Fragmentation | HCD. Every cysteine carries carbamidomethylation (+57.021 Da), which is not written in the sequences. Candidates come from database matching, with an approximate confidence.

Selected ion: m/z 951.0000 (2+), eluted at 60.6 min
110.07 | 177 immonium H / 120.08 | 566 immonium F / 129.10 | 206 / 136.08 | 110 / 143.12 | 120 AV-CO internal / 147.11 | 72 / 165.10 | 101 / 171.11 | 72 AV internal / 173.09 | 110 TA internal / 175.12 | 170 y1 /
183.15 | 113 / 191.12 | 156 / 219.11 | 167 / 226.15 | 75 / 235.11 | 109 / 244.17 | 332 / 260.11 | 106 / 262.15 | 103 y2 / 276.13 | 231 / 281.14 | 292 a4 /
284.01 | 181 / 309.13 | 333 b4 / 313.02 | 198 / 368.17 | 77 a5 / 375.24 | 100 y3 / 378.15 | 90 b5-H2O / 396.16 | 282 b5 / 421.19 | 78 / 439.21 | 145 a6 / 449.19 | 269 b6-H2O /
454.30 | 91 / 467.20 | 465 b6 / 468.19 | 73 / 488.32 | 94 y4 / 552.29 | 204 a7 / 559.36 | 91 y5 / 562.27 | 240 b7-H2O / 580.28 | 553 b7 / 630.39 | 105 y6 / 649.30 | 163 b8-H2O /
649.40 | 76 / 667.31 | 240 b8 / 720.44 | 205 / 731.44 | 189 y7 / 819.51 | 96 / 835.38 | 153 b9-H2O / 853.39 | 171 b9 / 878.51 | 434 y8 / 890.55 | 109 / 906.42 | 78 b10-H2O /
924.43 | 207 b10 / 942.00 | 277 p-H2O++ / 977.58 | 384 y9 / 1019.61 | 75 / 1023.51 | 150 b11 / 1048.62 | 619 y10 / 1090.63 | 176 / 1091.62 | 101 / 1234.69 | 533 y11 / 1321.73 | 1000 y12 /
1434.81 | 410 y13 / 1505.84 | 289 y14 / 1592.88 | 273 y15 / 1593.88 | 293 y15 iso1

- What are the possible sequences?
  GGGHSALSWAVFTAAIISR
Chance of being right: 99%
Could also be: none